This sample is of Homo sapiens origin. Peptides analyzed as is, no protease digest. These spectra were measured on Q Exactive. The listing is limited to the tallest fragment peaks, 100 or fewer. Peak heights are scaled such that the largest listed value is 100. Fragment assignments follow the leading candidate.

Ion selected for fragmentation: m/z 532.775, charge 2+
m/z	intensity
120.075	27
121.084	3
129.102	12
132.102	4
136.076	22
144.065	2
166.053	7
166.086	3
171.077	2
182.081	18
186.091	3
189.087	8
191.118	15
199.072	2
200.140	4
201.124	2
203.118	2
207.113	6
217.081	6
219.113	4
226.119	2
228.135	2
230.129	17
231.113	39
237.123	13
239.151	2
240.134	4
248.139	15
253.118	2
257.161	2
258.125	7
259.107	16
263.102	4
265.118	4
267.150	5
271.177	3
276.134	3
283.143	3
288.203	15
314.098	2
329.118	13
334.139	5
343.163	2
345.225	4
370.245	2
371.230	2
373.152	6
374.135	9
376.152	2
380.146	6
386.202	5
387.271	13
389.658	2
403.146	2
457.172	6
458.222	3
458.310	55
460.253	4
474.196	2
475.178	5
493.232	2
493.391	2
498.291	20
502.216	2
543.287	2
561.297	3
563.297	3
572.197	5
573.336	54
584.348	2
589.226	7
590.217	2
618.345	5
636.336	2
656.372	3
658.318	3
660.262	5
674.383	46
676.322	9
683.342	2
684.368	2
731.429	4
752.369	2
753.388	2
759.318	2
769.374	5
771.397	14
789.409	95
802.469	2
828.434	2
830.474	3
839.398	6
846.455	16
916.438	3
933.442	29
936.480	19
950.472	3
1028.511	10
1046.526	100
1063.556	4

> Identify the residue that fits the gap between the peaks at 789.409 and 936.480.
For a gap of 147.071, the match is phenylalanine (F), with residue mass 147.068.

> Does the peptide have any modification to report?
None to report.

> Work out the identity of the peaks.
y1 132.102, y2 288.203, y3 387.271, y4 458.310, y5 573.336, y6 674.383, y7 789.409, y8 936.480, b2 276.134, b8 933.442, y2-NH3 271.177, y3-NH3 370.245, y6-H2O 656.372, y7-H2O 771.397, y7-H2O 2+ 386.202, b2-H2O 258.125, b2-NH3 259.107, b3-H2O 373.152, b3-NH3 374.135, b4-H2O 474.196, b4-NH3 475.178, b5-H2O 589.226, b6-H2O 660.262, b8-H2O 2+ 458.222, a2 248.139, int. DT-CO 189.087, int. DT-H2O 199.072, int. DT 217.081, int. FD 263.102, int. DTDA 403.146

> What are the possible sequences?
{"QFDTDAVRL": "near certain"}